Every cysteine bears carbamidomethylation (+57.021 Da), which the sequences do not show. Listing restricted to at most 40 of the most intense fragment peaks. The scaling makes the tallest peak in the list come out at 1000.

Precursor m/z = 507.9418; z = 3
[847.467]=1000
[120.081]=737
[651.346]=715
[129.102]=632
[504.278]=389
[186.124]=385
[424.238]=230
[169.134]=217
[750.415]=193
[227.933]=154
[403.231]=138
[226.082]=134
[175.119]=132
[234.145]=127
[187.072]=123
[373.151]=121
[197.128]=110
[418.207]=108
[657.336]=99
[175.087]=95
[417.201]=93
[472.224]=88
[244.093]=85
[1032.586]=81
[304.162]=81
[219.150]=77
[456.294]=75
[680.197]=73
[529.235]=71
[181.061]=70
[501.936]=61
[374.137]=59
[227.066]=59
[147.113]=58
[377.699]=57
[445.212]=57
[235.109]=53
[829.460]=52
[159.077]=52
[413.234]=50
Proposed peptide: QDFVGKPVFTVER
Conf.: almost certain
Close rivals: none close
Formula: C70H108N18O20; Calculated monoisotopic mass: 1520.7987 Da; Mass error: +3.2 ppm; Matched intensity: 73%; Backbone bonds with an ion: 9 of 12; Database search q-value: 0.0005; Neutral mass: 1520.804 Da; Specificity: one end was not made by the enzyme; Order not shown by the fragments: Q1-D2, F3-V4, G5-K6
Matched peaks:
[847.467]=1000 <y7>
[120.081]=737 <imm F>
[651.346]=715 <y5>
[129.102]=632 <?>
[504.278]=389 <y4>
[186.124]=385 <internal GK>
[424.238]=230 <y7²⁺>
[169.134]=217 <internal PV-CO>
[750.415]=193 <y6>
[227.933]=154 <?>
[403.231]=138 <y3>
[226.082]=134 <b2-H2O>
[175.119]=132 <y1>
[234.145]=127 <?>
[187.072]=123 <?>
[373.151]=121 <b3-H2O>
[197.128]=110 <internal PV>
[418.207]=108 <?>
[657.336]=99 <b6-H2O>
[175.087]=95 <?>
[417.201]=93 <?>
[472.224]=88 <b4-H2O>
[244.093]=85 <b2>
[1032.586]=81 <y9>
[304.162]=81 <y2>
[219.150]=77 <?>
[456.294]=75 <?>
[680.197]=73 <?>
[529.235]=71 <?>
[181.061]=70 <?>
[501.936]=61 <parent-H2O³⁺>
[374.137]=59 <b3-NH3>
[227.066]=59 <b2-NH3>
[147.113]=58 <?>
[377.699]=57 <b7-H2O²⁺>
[445.212]=57 <?>
[235.109]=53 <?>
[829.460]=52 <y7-H2O>
[159.077]=52 <?>
[413.234]=50 <?>

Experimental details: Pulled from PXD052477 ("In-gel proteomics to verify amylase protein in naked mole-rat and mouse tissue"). Organisms in this study: Mus musculus and Heterocephalus glaber. The digestion used trypsin. Instrument: Orbitrap Exploris 480; fragmentation: HCD.